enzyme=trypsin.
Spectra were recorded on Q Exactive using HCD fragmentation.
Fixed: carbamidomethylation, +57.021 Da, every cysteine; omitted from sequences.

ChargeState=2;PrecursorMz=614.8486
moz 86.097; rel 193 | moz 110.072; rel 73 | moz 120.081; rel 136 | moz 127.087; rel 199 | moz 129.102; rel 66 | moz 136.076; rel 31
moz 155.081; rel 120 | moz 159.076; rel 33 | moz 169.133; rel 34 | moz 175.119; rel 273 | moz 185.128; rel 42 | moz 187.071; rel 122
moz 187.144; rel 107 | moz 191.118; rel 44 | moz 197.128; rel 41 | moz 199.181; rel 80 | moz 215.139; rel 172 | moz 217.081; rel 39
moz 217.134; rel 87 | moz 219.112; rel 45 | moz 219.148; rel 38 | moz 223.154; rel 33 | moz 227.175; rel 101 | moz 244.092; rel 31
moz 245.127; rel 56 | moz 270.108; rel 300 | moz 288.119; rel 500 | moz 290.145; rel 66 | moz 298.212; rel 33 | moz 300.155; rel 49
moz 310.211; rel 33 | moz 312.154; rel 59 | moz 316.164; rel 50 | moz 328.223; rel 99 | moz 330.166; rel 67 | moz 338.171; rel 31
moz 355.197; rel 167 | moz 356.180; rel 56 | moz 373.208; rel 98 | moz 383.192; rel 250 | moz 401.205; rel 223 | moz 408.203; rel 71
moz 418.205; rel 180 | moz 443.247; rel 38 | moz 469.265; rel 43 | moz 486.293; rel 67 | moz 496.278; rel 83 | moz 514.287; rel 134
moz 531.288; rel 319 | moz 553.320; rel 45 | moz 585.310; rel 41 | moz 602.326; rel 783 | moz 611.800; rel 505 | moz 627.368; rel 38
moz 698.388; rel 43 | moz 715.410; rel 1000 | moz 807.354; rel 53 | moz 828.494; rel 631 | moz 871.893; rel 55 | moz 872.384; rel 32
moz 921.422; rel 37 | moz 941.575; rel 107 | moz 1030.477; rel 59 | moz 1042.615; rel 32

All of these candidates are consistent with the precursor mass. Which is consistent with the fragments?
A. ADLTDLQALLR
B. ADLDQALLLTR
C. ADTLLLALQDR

(C)
The counts of b and y ions that match are 6 for A, 4 for B and 13 for C.

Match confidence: firm
Ion assignments: 715.410 -> y6; 602.326 -> y5; 828.494 -> y7; 288.119 -> b3; 531.288 -> y4; 270.108 -> b3-H2O; 175.119 -> y1; 383.192 -> b4-H2O; 401.205 -> b4; 86.097 -> imm(L/I); 418.205 -> y3; 215.139 -> int. TL; 514.287 -> b5; 187.071 -> b2; 187.144 -> int. TL-CO; 941.575 -> y8; 227.175 -> int. LL; 328.223 -> int. TLL; 373.208 -> a4; 496.278 -> b5-H2O; 199.181 -> int. LL-CO; 486.293 -> a5; 330.166 -> int. DTL; 290.145 -> y2; 312.154 -> int. DTL-H2O; 698.388 -> y6-NH3; 185.128 -> int. LA; 197.128 -> int. TL-H2O; 217.081 -> int. DT; 443.247 -> int. DTLL; 627.368 -> b6; 310.211 -> int. TLL-H2O; 159.076 -> a2; 298.212 -> int. LLA; 244.092 -> int. QD